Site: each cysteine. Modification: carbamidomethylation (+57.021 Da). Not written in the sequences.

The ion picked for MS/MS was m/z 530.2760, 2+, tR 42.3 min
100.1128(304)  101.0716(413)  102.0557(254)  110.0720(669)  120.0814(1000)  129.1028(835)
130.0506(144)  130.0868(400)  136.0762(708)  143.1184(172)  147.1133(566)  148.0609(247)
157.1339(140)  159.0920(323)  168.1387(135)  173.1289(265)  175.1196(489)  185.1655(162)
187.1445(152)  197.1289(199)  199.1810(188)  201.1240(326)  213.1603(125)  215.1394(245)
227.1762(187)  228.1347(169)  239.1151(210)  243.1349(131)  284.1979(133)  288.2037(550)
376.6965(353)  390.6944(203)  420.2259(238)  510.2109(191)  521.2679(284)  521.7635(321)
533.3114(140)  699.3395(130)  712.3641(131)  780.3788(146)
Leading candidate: QNFHISWK (weak)
Interpreted peaks:
  147.1133 y1
  420.2259 y3
  533.3114 y4
  129.1028 y1-H2O
  130.0868 y1-NH3
  510.2109 b4-NH3
  101.0716 a1
  521.2679 p-H2O++
  521.7635 p-NH3++
  110.0720 imm(H)
  120.0814 imm(F)
  159.0920 imm(W)

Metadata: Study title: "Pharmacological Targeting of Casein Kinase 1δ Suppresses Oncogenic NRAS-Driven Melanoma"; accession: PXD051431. Sample: Homo sapiens. Sample conditions: strain: SK-MEL-103; material: cells; treatment: bait: FLAG-S-NRAS Q61R; extract: tandem affinity purification (anti-FLAG then S-protein). Enzymatic digestion was performed using trypsin. These are HCD spectra acquired on Q Exactive.